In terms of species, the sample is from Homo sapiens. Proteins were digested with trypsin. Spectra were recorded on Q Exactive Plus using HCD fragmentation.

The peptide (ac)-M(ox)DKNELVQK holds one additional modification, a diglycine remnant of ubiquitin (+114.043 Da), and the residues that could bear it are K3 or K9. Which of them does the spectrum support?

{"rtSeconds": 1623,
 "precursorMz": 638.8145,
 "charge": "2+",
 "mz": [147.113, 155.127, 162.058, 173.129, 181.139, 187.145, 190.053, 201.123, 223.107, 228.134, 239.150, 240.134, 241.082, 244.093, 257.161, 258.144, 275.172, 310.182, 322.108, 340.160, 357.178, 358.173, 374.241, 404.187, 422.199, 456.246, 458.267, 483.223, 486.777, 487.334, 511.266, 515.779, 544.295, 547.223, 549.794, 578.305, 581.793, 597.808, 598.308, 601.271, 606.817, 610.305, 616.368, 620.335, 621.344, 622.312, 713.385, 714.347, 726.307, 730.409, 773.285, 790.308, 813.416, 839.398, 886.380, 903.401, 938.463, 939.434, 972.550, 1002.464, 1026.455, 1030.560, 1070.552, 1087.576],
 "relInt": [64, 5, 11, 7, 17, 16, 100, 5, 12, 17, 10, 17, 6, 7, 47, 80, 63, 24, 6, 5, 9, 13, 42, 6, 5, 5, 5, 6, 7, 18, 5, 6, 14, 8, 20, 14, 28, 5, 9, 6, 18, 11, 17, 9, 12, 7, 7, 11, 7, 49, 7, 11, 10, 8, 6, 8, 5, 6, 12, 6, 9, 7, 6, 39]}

The peptide is (ac)-M(ox)DK(gg)NELVQK; the site is K3. y1 at 147.113, y2 at 275.172 and y3 at 374.241 will fit K3 but will not fit K9.

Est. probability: 99%
Peak annotations: 147.113 -> y1, 162.058 -> a1, 190.053 -> b1, 228.134 -> int(VQ), 241.082 -> b2-CH4SO, 244.093 -> int(NE), 257.161 -> y2-H2O, 258.144 -> y2-NH3, 275.172 -> y2, 357.178 -> int(NEL), 358.173 -> int(DK(gg)), 374.241 -> y3, 456.246 -> int(NELV), 483.223 -> b3-CH4SO, 486.777 -> y7++, 544.295 -> y8++, 547.223 -> b3, 606.817 -> precursor-CH4SO++, 616.368 -> y5, 713.385 -> y6-NH3, 726.307 -> b5-CH4SO, 730.409 -> y6, 773.285 -> b5-NH3, 790.308 -> b5, 938.463 -> b7-CH4SO, 972.550 -> y7, 1002.464 -> b7, 1070.552 -> y8-NH3, 1087.576 -> y8